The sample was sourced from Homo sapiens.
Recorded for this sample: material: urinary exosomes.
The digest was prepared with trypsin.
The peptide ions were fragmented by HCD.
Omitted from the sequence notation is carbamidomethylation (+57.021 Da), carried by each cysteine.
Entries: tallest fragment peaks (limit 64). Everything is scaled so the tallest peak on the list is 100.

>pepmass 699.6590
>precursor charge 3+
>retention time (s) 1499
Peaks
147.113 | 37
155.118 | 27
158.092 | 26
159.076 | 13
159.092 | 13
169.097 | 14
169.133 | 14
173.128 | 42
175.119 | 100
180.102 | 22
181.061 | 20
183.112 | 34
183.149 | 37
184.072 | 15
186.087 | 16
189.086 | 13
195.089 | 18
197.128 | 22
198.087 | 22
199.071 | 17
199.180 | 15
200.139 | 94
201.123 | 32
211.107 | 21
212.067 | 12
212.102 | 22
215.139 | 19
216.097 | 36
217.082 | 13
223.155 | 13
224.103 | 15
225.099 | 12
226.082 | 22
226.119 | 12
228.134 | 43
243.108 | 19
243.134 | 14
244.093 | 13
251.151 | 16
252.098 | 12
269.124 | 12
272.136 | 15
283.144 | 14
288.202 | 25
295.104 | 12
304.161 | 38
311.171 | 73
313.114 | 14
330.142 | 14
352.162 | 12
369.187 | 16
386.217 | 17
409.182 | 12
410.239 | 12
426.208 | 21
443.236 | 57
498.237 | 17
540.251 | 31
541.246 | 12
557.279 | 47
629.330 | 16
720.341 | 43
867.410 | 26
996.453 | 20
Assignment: NLTVSQNQSEEFYNGPNR (confidence 90%)
Modifications: none
Molecular formula: C88H133N27O33
Mass error: -0.4 ppm
Source protein: Monocarboxylate transporter 5 (SLC16A4, O15374)
Protein positions: 251-268
Protein's organism: Homo sapiens
Precursor neutral mass: 2095.955 Da
Residues whose order the peaks leave open: N1-L2, T3-E10, P16-N17
Peak assignments: 158.09 y1-NH3, 173.13 int(TV-CO), 175.12 y1, 183.11 int(TV-H2O), 189.09 int(SE-CO), 197.13 int(LT-H2O), 198.09 int(SQ-H2O), 199.07 int(SE-H2O), 200.14 a2, 201.12 int(TV), 211.11 b2-NH3, 212.10 int(PN), 215.14 int(LT), 216.10 int(SQ), 217.08 int(SE), 228.13 b2, 243.11 int(QN), 269.12 int(NGP), 272.14 y2-NH3, 311.17 b3-H2O, 330.14 int(SQN), 352.16 y6-NH3++, 369.19 y3-NH3, 386.22 y3, 410.24 b4-H2O, 426.21 y4-NH3, 443.24 y4, 540.25 y5-NH3, 557.28 y5, 720.34 y6, 867.41 y7, 996.45 y8